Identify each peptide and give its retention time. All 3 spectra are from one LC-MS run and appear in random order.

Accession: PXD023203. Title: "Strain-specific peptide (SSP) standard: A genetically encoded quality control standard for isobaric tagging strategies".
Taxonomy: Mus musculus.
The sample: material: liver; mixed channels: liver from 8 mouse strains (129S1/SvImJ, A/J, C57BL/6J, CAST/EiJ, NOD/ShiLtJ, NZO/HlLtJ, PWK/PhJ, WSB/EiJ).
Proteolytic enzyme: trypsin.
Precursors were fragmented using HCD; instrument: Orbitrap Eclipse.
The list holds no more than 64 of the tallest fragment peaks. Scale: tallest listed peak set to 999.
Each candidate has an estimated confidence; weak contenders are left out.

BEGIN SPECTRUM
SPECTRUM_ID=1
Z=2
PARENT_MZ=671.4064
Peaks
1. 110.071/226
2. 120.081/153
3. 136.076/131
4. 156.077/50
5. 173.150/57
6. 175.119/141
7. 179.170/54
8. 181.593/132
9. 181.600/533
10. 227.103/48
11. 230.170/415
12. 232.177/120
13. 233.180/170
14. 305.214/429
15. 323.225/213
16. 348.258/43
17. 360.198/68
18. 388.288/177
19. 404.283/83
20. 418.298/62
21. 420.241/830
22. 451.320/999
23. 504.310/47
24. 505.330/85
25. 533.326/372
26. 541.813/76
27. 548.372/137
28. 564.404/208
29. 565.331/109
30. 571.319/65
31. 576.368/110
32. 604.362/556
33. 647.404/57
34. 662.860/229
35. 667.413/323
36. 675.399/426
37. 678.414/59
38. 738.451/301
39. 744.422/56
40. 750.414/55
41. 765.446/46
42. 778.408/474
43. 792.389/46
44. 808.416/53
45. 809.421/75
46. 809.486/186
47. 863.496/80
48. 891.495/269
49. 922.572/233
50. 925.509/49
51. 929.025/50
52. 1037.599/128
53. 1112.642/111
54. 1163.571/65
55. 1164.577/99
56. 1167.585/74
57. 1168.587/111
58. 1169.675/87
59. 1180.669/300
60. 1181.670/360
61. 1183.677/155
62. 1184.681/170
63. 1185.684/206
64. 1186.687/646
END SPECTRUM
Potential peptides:
  [TMTpro]-DLAACIK[TMTpro] | very high, 99%
What each peak is: 305.214 [whole tag]; 420.241 [b1]; 451.320 [y1]; 505.330 [a2]; 533.326 [b2]; 564.404 [y2]; 576.368 [a3]; 604.362 [b3]; 647.404 [a4]; 667.413 [y3]; 675.399 [b4]; 738.451 [y4]; 750.414 [a5]; 778.408 [b5]; 809.486 [y5]; 863.496 [a6]; 891.495 [b6]; 922.572 [y6]
Eluted at 81.2 min

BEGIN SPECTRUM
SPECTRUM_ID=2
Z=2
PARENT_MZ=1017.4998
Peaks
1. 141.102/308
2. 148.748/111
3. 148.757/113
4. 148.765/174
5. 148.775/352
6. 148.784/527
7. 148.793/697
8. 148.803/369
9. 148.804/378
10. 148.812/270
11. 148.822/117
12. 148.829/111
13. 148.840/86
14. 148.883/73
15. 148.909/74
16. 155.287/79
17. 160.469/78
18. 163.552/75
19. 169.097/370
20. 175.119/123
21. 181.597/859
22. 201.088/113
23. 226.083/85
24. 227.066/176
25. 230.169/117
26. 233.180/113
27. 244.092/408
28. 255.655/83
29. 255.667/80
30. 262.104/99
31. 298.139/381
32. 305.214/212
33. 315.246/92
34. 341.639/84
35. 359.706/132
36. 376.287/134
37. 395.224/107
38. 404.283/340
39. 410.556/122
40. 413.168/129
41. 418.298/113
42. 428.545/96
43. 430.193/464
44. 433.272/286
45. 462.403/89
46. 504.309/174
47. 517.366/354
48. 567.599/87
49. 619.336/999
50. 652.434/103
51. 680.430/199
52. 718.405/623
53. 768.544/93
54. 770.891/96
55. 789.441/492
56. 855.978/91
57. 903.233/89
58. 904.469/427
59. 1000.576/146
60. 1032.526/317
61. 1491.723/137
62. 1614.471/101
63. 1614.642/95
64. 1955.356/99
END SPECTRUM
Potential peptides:
  [TMTpro]-QADVADQQTTELPAEN | very high, 99%
What each peak is: 244.092 [y2-H2O]; 262.104 [y2]; 298.139 [int(PAE)]; 305.214 [whole tag]; 413.168 [y4-NH3]; 430.193 [y4]; 433.272 [b1]; 504.309 [b2]; 619.336 [b3]; 718.405 [b4]; 789.441 [b5]; 904.469 [b6]; 1032.526 [b7]; 1491.723 [b11]
Eluted at 43.2 min

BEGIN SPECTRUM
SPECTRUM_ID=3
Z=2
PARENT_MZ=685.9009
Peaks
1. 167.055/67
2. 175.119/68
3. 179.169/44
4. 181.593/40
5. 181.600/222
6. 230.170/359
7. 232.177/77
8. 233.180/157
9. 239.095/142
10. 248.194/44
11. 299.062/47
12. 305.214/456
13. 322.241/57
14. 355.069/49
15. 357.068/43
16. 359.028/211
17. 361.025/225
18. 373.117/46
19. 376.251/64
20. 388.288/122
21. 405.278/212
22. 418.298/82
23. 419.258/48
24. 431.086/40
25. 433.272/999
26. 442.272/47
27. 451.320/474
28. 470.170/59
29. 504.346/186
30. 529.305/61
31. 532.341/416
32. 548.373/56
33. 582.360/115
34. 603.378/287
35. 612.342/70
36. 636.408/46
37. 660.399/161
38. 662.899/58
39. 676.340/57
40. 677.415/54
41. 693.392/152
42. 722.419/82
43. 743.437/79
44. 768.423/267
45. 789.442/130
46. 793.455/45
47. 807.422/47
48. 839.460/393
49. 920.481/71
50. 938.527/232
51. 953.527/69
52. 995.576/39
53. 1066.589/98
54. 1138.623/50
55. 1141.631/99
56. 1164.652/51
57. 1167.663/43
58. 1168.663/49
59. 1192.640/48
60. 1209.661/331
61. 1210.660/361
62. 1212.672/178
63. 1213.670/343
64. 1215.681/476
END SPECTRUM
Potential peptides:
  [TMTpro]-QVAGT[Formyl]MK[TMTpro] | high, 90%
What each peak is: 305.214 [whole tag]; 405.278 [a1]; 433.272 [b1]; 451.320 [y1]; 504.346 [a2]; 532.341 [b2]; 582.360 [y2]; 603.378 [b3]; 660.399 [b4]; 693.392 [y3-H2O]; 768.423 [y4]; 789.442 [b5]; 839.460 [y5]; 920.481 [b6]; 938.527 [y6]
Eluted at 36.8 min